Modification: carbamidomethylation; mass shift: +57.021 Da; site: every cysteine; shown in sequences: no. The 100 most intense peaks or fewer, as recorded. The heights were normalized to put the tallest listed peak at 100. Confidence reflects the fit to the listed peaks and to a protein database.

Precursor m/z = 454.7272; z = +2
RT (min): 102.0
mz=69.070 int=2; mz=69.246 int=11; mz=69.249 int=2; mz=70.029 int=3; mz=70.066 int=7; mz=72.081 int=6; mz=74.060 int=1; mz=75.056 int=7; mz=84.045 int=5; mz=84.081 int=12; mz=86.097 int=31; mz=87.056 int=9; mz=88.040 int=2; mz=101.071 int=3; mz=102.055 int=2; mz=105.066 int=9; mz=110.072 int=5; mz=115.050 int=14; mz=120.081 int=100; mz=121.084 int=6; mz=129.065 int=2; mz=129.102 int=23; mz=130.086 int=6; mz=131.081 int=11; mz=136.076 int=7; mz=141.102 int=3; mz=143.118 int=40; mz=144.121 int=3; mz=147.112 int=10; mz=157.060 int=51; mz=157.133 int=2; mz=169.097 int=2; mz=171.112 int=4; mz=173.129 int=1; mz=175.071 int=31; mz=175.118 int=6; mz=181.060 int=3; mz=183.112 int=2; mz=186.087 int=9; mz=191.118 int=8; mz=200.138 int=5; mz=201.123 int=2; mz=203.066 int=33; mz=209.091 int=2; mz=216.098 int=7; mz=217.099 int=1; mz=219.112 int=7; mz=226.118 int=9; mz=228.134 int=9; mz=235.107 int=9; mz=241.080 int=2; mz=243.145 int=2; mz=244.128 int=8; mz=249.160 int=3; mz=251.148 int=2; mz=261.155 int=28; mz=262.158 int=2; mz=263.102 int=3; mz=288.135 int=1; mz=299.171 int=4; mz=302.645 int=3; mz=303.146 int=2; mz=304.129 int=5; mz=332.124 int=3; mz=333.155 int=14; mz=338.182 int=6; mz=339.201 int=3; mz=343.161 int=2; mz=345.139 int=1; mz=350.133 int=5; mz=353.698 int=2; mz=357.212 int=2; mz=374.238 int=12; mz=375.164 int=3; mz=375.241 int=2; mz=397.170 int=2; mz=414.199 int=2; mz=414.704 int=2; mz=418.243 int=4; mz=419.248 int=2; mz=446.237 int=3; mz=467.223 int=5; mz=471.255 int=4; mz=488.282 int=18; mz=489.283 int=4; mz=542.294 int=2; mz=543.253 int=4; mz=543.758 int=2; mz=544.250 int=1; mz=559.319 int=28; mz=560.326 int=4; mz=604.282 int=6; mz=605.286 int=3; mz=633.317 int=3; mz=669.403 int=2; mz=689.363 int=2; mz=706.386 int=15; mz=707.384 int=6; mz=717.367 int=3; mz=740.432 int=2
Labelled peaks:
y1 +K	147.11
y2 +N	261.16
y3 +L	374.24
y4 +N	488.28
y5 +A	559.32
y6 +F	706.39
y6²⁺	353.70
b2 +SD	203.07
b3 +F	350.13
y1-H2O	129.10
y1-NH3	130.09
y2-H2O	243.15
y2-NH3	244.13
y3-NH3	357.21
y4-NH3	471.26
y5-NH3	542.29
y6-NH3	689.36
b3-H2O	332.12
a2	175.07
int AN	186.09
int FA-CO	191.12
int NL-CO	200.14
int FA	219.11
int NL	228.13
int DF-CO	235.11
int DF	263.10
int ANL	299.17
int FAN	333.16
int FANL	446.24
immonium K-NH3	84.08
immonium L/I	86.10
immonium N	87.06
immonium D	88.04
immonium F	120.08
immonium F isotope	121.08
y2 isotope	262.16
y3 isotope	375.24
y4 isotope	489.28
y5 isotope	560.33
y6 isotope	707.38
Matches:
1. SDFANLNK | 0.99
Modified residues: none
Chemical formula: C39H61N11O14
Calculated monoisotopic mass: 907.4399 Da
Share of listed intensity explained: 61%
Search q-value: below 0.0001
Taxon: Danio rerio
Precursor neutral mass: 907.440 Da

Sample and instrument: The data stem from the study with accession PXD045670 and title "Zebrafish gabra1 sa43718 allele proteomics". Sample organism: Danio rerio. Proteomics of whole brain homogenates from zebrafish larvae carrying the gabra1 sa43718 nonsense allele compared with wildtype siblings. Pools of nine brains per genotype with two biological replicates were analysed to find proteins with abnormal expression after loss of gabra1 function. Sample conditions: material: whole brain homogenate. The protease here was trypsin. Acquired on Q Exactive.